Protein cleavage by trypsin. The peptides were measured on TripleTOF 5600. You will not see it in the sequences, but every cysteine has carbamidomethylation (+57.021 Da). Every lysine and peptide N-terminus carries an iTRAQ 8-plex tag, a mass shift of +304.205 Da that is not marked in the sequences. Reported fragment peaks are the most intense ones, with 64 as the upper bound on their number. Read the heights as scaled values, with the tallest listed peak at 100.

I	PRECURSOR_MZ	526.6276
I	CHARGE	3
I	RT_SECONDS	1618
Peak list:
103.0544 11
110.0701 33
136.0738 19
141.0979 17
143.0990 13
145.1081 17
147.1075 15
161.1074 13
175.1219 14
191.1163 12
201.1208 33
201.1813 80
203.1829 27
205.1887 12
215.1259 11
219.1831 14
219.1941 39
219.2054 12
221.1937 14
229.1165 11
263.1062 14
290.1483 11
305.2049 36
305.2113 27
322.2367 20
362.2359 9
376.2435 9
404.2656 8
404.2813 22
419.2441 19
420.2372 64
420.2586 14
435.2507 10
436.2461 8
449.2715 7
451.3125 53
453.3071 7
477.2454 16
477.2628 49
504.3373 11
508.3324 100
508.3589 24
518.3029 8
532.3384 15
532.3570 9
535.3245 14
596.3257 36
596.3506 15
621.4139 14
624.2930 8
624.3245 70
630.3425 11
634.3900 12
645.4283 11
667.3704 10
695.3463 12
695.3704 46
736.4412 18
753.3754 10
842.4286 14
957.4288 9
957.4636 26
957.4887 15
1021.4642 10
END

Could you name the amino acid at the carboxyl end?
Lysine (K).

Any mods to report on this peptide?
Yes, it is modified: deamidation on N1.

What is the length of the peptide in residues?
Residue count: 9.

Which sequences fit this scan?
N[Deamidated]GFAFDIGK
Reliability: 99%

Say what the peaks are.
y1 = 451.3125 | y2 = 508.3324 | y3 = 621.4139 | y4 = 736.4412 | b1 = 420.2372 | b2 = 477.2628 | b3 = 624.3245 | b4 = 695.3704 | b5 = 842.4286 | b6 = 957.4636 | a2 = 449.2715 | a3 = 596.3257 | a4 = 667.3704 | whole tag = 305.2113